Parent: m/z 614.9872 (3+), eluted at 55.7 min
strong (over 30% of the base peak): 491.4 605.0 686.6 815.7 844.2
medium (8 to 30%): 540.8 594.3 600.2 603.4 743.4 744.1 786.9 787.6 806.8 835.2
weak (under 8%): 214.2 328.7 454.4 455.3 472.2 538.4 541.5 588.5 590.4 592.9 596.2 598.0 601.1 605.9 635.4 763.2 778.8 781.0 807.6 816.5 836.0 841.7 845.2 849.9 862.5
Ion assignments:
* 328.7 = y5^2+
* 491.4 = y8^2+
* 540.8 = y9^2+
* 605.0 = y10^2+
* 686.6 = y11^2+
* 743.4 = y12^2+
* 786.9 = y13^2+
* 815.7 = y14^2+
* 844.2 = y15^2+
* 214.2 = b2
* 472.2 = b5
* 635.4 = b6
* 763.2 = b7
* 862.5 = b8
* 594.3 = b11^2+
* 806.8 = y14-18^2+ or y14-17^2+
* 835.2 = b15^2+ or y15-18^2+
Top candidate: [Carbamidomethyl]-VGGSNYQVPVEVRPER
Confidence in the match: more likely than not
Observed mass: 1841.940 Da

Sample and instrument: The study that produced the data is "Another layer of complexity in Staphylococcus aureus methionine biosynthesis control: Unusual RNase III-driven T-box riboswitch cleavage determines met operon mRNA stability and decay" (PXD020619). Taxon: Staphylococcus aureus subsp. aureus str. Newman. Conditions of this sample: strain: Newman; material: cells; medium: chemically defined medium without methionine; treatment: methionine addition after methionine deprivation; dose: 10 mM methionine; time: 240 min after methionine addition; method: Orbitrap Elite, label-free. The digesting enzyme was trypsin. Fragmentation type: CID. Expect fragment mass errors of up to 0.5 m/z.